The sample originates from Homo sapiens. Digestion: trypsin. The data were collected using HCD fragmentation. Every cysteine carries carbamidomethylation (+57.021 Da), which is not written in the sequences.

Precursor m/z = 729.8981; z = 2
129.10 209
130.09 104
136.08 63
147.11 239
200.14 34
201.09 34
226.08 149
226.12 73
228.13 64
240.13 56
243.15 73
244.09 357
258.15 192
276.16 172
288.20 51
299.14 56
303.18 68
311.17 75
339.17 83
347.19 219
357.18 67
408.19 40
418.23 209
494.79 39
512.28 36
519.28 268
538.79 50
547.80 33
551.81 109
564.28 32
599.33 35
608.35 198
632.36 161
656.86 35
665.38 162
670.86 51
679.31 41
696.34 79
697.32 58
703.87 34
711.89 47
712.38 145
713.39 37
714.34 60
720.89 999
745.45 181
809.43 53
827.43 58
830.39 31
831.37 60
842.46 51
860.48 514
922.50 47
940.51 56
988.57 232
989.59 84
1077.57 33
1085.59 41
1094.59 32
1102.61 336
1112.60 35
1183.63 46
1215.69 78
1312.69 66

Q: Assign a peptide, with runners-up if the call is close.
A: ENLNKDLLTAAEK (0.99)

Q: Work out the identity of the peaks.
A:
m/z 720.89: precursor-H2O++
m/z 860.48: y8
m/z 244.09: b2
m/z 1102.61: y10
m/z 519.28: y5
m/z 147.11: y1
m/z 988.57: y9
m/z 347.19: y3
m/z 129.10: y1-H2O
m/z 418.23: y4
m/z 608.35: y11++
m/z 258.15: y2-H2O
m/z 745.45: y7
m/z 276.16: y2
m/z 665.38: y12++
m/z 632.36: y6
m/z 226.08: b2-H2O
m/z 551.81: y10++
m/z 130.09: y1-NH3
m/z 339.17: b3-H2O
m/z 696.34: b6-H2O
m/z 1215.69: y11
m/z 243.15: int NK
m/z 357.18: b3
m/z 228.13: int NL
m/z 714.34: b6
m/z 697.32: b6-NH3
m/z 827.43: b7
m/z 940.51: b8
m/z 842.46: y8-H2O
m/z 922.50: b8-H2O
m/z 1183.63: b11
m/z 1085.59: y10-NH3
m/z 494.79: y9++
m/z 512.28: b9-H2O++
m/z 1112.60: b10
m/z 656.86: y12-NH3++
m/z 200.14: int NL-CO
m/z 201.09: int AE
m/z 547.80: b10-H2O++
m/z 1094.59: b10-H2O